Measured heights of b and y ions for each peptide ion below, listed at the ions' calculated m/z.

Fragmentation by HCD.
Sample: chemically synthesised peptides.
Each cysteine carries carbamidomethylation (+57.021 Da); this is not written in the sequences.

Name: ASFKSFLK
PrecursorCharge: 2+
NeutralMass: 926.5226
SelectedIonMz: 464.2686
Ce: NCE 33
data:
- [147.1128, 100, "y1"]
- [159.0764, 21, "b2"]
- [260.1969, 39, "y2"]
- [311.6998, 4, "y5^2+"]
- [385.2340, 33, "y6^2+"]
- [407.2653, 12, "y3"]
- [428.7500, 62, "y7^2+"]
- [434.2398, 9, "b4"]
- [494.2973, 65, "y4"]
- [521.2719, 8, "b5"]
- [622.3923, 65, "y5"]
- [769.4607, 46, "y6"]
- [856.4927, 22, "y7"]

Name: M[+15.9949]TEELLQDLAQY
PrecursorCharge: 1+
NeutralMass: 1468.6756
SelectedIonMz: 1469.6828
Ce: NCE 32
data:
- [249.0903, 47, "b2"]
- [310.1397, 5, "y2"]
- [378.1329, 29, "b3"]
- [507.1755, 100, "b4"]
- [620.2596, 73, "b5"]
- [733.3437, 25, "b6"]
- [861.4022, 9, "b7"]
- [976.4292, 22, "b8"]

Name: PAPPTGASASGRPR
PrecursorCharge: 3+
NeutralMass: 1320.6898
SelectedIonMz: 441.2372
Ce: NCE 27
data:
- [169.0972, 17, "b2"]
- [175.1190, 1, "y1"]
- [266.1499, 1, "b3"]
- [272.1717, 1, "y2"]
- [365.7014, 1, "y7^2+"]
- [401.2199, 1, "y8^2+"]
- [429.7307, 4, "y9^2+"]
- [480.2545, 11, "y10^2+"]
- [521.2719, 1, "b6"]
- [528.7809, 75, "y11^2+"]
- [572.3263, 1, "y5"]
- [577.3073, 100, "y12^2+"]
- [612.8258, 20, "y13^2+"]
- [643.3634, 1, "y6"]
- [730.3954, 1, "y7"]
- [959.5017, 1, "y10"]
- [1056.5544, 1, "y11"]